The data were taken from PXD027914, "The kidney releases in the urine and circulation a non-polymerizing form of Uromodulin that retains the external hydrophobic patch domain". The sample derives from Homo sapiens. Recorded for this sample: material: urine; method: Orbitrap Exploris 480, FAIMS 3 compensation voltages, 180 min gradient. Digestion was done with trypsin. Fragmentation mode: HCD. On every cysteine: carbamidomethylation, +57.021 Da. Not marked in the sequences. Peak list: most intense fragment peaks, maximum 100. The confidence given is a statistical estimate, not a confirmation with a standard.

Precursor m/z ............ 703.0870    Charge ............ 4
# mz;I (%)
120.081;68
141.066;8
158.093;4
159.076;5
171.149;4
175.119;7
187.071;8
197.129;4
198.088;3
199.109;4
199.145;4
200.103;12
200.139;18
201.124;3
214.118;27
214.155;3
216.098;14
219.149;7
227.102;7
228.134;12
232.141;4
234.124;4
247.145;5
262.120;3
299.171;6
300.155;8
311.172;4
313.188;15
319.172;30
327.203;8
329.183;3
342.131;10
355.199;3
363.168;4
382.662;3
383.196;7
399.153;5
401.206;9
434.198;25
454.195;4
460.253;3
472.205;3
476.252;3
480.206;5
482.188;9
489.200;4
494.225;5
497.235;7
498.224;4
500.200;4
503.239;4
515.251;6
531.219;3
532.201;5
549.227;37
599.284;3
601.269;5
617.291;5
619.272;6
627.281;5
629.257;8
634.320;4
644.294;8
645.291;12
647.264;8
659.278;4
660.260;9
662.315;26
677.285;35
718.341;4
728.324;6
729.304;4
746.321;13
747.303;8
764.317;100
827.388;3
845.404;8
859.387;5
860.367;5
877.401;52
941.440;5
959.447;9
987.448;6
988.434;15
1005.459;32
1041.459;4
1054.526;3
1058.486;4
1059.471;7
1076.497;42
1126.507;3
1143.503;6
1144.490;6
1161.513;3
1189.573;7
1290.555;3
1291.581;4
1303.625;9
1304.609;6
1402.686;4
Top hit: AN[Deamidated]LTNFPEN[Deamidated]GTFVVNIAQLSQDDSGR
Match confidence: 0.98
Other candidates: n/a
Modified residues: deamidation on N2 and deamidation on N9
Formula: C120H185N33O45
Mass error: -0.5 ppm
Explained intensity: 84%
Cleavages seen: 19 of 25
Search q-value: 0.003
Protein's organism: Homo sapiens
Annotation: y1 = 175.119 | y2 = 232.141 | y3 = 319.172 | y4 = 434.198 | y5 = 549.227 | y6 = 677.285 | y7 = 764.317 | y7++ = 382.662 | y8 = 877.401 | y9 = 1005.459 | y9++ = 503.239 | y10 = 1076.497 | y11 = 1189.573 | y12 = 1303.625 | y13 = 1402.686 | b2 = 187.071 | b3 = 300.155 | b4 = 401.206 | b5 = 515.251 | b6 = 662.315 | b11 = 1161.513 | y1-NH3 = 158.093 | y5-H2O = 531.219 | y5-NH3 = 532.201 | y6-H2O = 659.278 | y6-NH3 = 660.260 | y8-H2O = 859.387 | y8-NH3 = 860.367 | y9-H2O = 987.448 | y9-NH3 = 988.434 | y9-H2O++ = 494.225 | y10-H2O = 1058.486 | y10-NH3 = 1059.471 | b4-H2O = 383.196 | b5-H2O = 497.235 | b5-NH3 = 498.224 | b6-NH3 = 645.291 | b11-H2O = 1143.503 | b11-NH3 = 1144.490 | b12-H2O = 1290.555 | a2 = 159.076 | a6 = 634.320 | internal VV-CO = 171.149 | internal TN-H2O = 198.088 | internal PE-CO = 199.109 | internal VV = 199.145 | internal AQ = 200.103 | internal NI-CO = 200.139 | internal LS = 201.124 | internal VN = 214.118 | internal TN = 216.098 | internal FV-CO = 219.149 | internal PE = 227.102 | internal NI = 228.134 | internal NF-CO = 234.124 | internal FV = 247.145 | internal NF = 262.120 | internal NIA = 299.171 | internal LTN-H2O = 311.172 | internal VVN = 313.188 | internal VNI = 327.203 | internal LTN = 329.183 | internal PEN[Deamidated] = 342.131 | internal TNF = 363.168 | internal PEN[Deamidated]G = 399.153 | internal FVVN = 460.253 | internal LTNF = 476.252 | internal FPEN[Deamidated] = 489.200 | internal PEN[Deamidated]GT = 500.200 | internal PEN[Deamidated]GTF = 647.264 | immonium F = 120.081